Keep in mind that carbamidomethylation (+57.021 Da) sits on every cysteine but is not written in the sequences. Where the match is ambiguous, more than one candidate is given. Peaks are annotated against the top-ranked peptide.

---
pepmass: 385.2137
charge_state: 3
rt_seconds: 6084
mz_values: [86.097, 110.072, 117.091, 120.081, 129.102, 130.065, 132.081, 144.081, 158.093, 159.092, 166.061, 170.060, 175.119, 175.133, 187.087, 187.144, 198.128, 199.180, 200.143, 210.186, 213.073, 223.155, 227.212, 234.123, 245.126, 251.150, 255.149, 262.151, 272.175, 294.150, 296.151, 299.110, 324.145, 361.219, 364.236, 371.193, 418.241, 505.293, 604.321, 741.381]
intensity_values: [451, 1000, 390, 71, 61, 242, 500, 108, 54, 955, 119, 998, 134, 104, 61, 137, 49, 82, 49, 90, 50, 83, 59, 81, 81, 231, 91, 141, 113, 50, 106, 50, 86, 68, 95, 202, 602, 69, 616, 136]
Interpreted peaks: y1 = 175.119, y2 = 262.151, y3 = 361.219, y4 = 418.241, y5 = 604.321, y6 = 741.381, y6^2 = 371.193, y1-NH3 = 158.093, y2-NH3 = 245.126, y5-NH3^2 = 294.150, a2 = 272.175, internal LH-CO = 223.155, internal LH = 251.150, internal HW-CO = 296.151, internal HW = 324.145, internal ILH = 364.236, imm(L/I) = 86.097, imm(H) = 110.072, imm(W) = 159.092
Interpretation: WILHWGVSR
Assignment confidence: near certain, 99%
Competing matches: none close
Modified residues: none
Molecular formula: C56H80N16O11
Theoretical neutral mass: 1152.6192 Da
Mass error: +0.0 ppm
Bond coverage: 6 of 8
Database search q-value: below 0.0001
Neutral mass: 1152.619 Da
Stretches of unproven order: W1-L3

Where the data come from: The origin of the sample is Glycine max. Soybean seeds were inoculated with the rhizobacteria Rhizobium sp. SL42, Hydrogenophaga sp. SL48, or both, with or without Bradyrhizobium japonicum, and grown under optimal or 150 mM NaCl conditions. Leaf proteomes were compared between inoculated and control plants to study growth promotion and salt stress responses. Recorded for this sample: material: leaf; setting: growth chamber, vermiculite; time: 28 days after planting. Digestion enzyme: trypsin. These spectra were measured on Q Exactive HF.